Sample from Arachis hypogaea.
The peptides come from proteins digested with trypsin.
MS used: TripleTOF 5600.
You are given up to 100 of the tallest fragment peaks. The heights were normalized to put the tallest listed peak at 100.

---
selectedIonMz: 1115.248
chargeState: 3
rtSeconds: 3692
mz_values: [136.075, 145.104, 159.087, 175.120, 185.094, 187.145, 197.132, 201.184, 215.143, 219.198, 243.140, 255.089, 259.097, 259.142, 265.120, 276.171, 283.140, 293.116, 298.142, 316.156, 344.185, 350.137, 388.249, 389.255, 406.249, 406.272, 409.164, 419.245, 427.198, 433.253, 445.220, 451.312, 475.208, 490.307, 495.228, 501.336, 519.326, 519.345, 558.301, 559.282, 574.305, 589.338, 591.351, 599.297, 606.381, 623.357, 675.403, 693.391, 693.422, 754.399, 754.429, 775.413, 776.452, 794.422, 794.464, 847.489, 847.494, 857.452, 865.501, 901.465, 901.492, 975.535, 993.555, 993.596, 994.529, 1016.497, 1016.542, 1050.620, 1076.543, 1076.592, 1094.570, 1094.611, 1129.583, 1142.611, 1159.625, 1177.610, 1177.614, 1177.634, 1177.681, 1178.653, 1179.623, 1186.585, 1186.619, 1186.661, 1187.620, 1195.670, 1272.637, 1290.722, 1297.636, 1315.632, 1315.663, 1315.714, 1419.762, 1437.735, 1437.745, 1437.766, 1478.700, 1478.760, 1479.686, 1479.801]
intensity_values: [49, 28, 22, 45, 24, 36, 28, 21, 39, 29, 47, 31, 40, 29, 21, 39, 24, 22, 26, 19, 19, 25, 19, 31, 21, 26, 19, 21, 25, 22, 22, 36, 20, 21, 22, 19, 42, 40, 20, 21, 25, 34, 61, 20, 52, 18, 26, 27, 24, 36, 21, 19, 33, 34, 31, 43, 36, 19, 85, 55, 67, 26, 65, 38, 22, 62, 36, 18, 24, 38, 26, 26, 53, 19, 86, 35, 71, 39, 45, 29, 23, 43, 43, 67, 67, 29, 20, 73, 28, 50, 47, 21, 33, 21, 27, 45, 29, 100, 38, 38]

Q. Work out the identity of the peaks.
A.
175.12 y1
276.17 y2
389.26 y3
490.31 y4
591.35 y5
754.40 y6
901.47 y7
1016.50 y8
1129.58 y9
1186.62 y10
1315.66 y11
1478.70 y12
519.35 b2
606.38 b3
693.42 b4
794.46 b5
865.50 b6
993.56 b7
1094.61 b8
1195.67 b9
1437.77 b11
259.14 y2-NH3
1297.64 y11-H2O
501.34 b2-H2O
675.40 b4-H2O
776.45 b5-H2O
847.49 b6-H2O
975.54 b7-H2O
1076.59 b8-H2O
1177.63 b9-H2O
1290.72 b10-H2O
1419.76 b11-H2O
344.19 internal TIE
350.14 internal YEG
136.08 Y immonium

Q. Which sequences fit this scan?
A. [iTRAQ8plex]-TLSSTAQTTIEIDSLYEGIDFYTTITR, 99%

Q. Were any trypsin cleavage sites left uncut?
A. Missed sites: 0.